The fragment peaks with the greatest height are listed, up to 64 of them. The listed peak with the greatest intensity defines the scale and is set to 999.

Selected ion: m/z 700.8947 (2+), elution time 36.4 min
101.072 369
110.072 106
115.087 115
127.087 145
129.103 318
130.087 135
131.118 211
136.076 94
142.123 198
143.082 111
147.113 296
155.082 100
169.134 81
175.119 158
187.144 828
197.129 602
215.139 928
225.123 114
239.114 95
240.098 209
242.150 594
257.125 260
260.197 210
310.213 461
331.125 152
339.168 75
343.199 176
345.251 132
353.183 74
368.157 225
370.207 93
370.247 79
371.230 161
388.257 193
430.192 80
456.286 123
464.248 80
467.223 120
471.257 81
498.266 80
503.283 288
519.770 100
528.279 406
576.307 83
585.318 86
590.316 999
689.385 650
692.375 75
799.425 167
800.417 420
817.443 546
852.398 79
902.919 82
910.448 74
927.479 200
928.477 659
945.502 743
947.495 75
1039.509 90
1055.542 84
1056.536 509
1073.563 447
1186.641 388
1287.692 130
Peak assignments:
- y1+ +K, 147.113
- y2+ +L, 260.197
- y3+ +Q, 388.257
- y4+ +D, 503.283
- y5+ +S, 590.316
- y6+ +V, 689.385
- y7+ +Q, 817.443
- y8+ +Q, 945.502
- y9+ +Q, 1073.563
- y10+ +L, 1186.641
- y11+ +T, 1287.692
- b2+ +IT, 215.139
- b4+ +LQ, 456.286
- y1-H2O+, 129.103
- y1-NH3+, 130.087
- y3-H2O+, 370.247
- y3-NH3+, 371.230
- y7-H2O+, 799.425
- y7-NH3+, 800.417
- y8-NH3+, 928.477
- y8-H2O++, 464.248
- y9-H2O+, 1055.542
- y9-NH3+, 1056.536
- y9-H2O++, 528.279
- y10-NH3++, 585.318
- b2-H2O+, 197.129
- b3-H2O+, 310.213
- a2+, 187.144
- parent-NH3++, 692.375
- int. LQ, 242.150
- int. QQ, 257.125
- int. SDQ, 331.125
- int. TLQ, 343.199
- int. LQQ, 370.207
- int. QVSD, 430.192
- int. TLQQ, 471.257
- int. LQQQ, 498.266
- imm. Q, 101.072
ID: ITLQQQVSDQLK
How sure: 99%
Monoisotopic mass: 1399.7671 Da
Observed mass: 1399.775 Da
Order not shown by the fragments: none

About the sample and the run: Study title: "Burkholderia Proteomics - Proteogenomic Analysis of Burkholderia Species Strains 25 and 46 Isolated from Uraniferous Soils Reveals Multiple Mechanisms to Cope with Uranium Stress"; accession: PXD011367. Organism of origin: Burkholderia sp. H5.7(2011). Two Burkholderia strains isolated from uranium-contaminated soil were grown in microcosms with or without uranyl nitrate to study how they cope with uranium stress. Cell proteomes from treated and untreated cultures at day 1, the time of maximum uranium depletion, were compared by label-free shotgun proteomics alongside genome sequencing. Cell pellets lysed in SDS buffer with freeze-thaw and bead beating; SDS-PAGE lanes cut into four sections, in-gel trypsin digestion; nanoLC C18 60 min gradient, Q Exactive HF data-dependent MS/MS; three technical replicates. Digestion: trypsin.